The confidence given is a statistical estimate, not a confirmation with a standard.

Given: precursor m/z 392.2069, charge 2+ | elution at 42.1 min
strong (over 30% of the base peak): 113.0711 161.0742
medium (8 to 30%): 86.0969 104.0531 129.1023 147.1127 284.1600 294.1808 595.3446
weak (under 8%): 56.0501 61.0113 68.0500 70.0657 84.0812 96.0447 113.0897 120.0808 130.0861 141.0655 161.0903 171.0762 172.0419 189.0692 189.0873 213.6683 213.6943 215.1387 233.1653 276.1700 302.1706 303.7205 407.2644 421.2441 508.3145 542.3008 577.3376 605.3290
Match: GMSTLFK [0.99]
Molecular formula: C35H58N8O10S | Theoretical neutral mass: 782.3997 Da | Error: -0.5 ppm | Share of listed intensity explained: 58% | Species: Fructobacillus tropaeoli | Observed mass: 782.399 Da | Order taken from the database: G1-M2
Identified fragments:
- 84.0812: imm. K-NH3
- 86.0969: imm. L/I
- 104.0531: imm. M
- 120.0808: imm. F
- 129.1023: y1-H2O
- 130.0861: y1-NH3
- 147.1127: y1
- 161.0742: a2
- 161.0903: int ST-CO
- 171.0762: int ST-H2O
- 189.0692: b2
- 189.0873: int ST
- 215.1387: int TL
- 276.1700: y2-H2O
- 284.1600: int STL-H2O
- 294.1808: y2
- 302.1706: int STL
- 407.2644: y3
- 508.3145: y4
- 577.3376: y5-H2O
- 595.3446: y5

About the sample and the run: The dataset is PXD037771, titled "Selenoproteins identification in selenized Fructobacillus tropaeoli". Derived from Fructobacillus tropaeoli. Conditions of this sample: strain: CRL 2034; material: cell-free extract; medium: MRSf; time: 24 h growth; extract: size-exclusion chromatography selenium peak fraction, trypsin digest. Enzyme: trypsin. MS2 spectra: HCD, acquired on Q Exactive HF.